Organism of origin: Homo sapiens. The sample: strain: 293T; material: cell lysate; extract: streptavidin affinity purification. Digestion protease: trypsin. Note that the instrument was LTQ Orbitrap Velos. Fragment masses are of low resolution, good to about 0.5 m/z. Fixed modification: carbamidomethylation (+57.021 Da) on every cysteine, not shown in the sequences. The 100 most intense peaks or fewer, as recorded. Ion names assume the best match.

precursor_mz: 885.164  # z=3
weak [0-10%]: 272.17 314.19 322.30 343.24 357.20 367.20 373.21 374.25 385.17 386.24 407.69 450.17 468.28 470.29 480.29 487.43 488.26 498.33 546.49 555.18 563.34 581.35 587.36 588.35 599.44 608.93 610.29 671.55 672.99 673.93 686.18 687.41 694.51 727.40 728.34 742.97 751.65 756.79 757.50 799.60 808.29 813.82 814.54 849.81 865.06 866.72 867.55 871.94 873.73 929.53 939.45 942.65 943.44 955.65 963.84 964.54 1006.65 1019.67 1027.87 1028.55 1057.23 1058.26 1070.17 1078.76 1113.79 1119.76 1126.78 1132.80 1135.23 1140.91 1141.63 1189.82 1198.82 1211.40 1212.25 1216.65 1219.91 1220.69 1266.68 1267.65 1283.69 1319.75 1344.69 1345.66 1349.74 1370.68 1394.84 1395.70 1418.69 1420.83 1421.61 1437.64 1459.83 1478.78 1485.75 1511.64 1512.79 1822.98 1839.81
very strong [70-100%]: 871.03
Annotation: y3 +VVR at 373.21, y17²⁺ at 963.84, y19²⁺ +TK at 1078.76, y20²⁺ +L at 1135.23, y22³⁺ +GI at 813.82, b12 at 1266.68, y3 13C at 374.25, b12 13C at 1267.65
Potential peptides:
1) TIGILTKPDLVDK(+43.01)GTEDKVVDVVR (80%)
2) TIGILTK(+43.01)PDLVDKGTEDKVVDVVR (5%)
3) none of these (15%)
Positional isomers that this scan does not fully resolve.
From protein: Interferon-induced GTP-binding protein Mx1 (MX1, P20591)
Location: 242-265
Protein's organism: Homo sapiens